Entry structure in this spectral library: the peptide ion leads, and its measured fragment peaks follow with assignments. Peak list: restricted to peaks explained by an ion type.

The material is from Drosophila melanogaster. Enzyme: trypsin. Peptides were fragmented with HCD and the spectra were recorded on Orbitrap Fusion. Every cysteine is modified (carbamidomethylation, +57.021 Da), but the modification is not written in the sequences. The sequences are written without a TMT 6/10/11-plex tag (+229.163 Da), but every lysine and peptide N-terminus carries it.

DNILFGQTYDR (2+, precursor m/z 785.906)
- [1226.612,0.18] y10
- [886.404,0.13] y7
- [872.466,0.12] b6-NH3
- [739.337,0.12] y6
- [685.408,0.30] b4
- [572.323,0.20] b3
- [459.241,0.19] b2
- [345.197,0.21] b1
- [317.202,0.13] a1
- [230.170,0.87] cleaved tag
- [175.119,1.00] y1
- [158.092,0.24] y1-NH3
- [136.075,0.29] Imm-Y
- [120.081,0.32] Imm-F
- [112.087,0.16] Imm-R-NH3
How sure: 99%

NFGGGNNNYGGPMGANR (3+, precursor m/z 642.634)
- [1004.474,0.12] b8
- [987.448,0.11] b8-NH3
- [922.415,0.22] y9
- [890.432,0.25] b7
- [776.388,0.38] b6
- [759.355,1.00] y8
- [748.393,0.09] a6
- [702.335,0.28] y7
- [662.343,0.28] b5
- [645.314,0.28] y6
- [605.323,0.40] b4
- [548.303,0.40] b3
- [548.261,0.30] y5
- [491.281,0.27] b2
- [463.285,0.10] a2
- [417.219,0.36] y4
- [400.193,0.09] y4-NH3
- [344.213,0.30] b1
- [272.135,0.15] y2-NH3
- [230.170,0.63] cleaved tag
- [212.103,0.28] internal GGP
- [175.119,0.22] y1
- [136.075,0.72] Imm-Y
- [120.081,0.12] Imm-F
- [115.050,0.08] internal GG
How sure: 99%